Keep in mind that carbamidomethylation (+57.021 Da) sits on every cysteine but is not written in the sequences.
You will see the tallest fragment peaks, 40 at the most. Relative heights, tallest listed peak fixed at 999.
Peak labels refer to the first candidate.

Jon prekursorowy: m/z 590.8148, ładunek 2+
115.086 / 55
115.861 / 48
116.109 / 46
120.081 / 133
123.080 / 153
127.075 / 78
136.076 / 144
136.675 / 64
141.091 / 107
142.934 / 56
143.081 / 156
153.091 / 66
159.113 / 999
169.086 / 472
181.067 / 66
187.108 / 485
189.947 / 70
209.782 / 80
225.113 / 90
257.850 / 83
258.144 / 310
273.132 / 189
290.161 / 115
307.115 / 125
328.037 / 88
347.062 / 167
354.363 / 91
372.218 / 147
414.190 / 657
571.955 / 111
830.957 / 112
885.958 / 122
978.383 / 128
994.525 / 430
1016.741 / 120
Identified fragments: 994.525: y10, 187.108: b2, 258.144: b3, 159.113: a2, 120.081: immonium F
Best hit: SVAAAVTDATFK
Confidence: 0.60
Precursor neutral mass: 1179.615 Da

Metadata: Sampled organism(s): Synechococcus elongatus PCC 7942 = FACHB-805. The study looks for two-component signaling proteins in Synechococcus elongatus PCC 7942 that may sense sugar or energy status, using a strain engineered to export sucrose (CscB-SPS). Proximity labeling with APEX2 fused to RpaA, CikB, ManS or NblS mapped the protein interactors of each factor against the parent strain without the fusion. The runs here are combined search outputs for each bait-versus-control comparison. Proteins were proteolysed with trypsin. The instrument in this experiment was Q Exactive. Processing: isotope clusters collapsed and converted to charge 1; other peaks left as measured.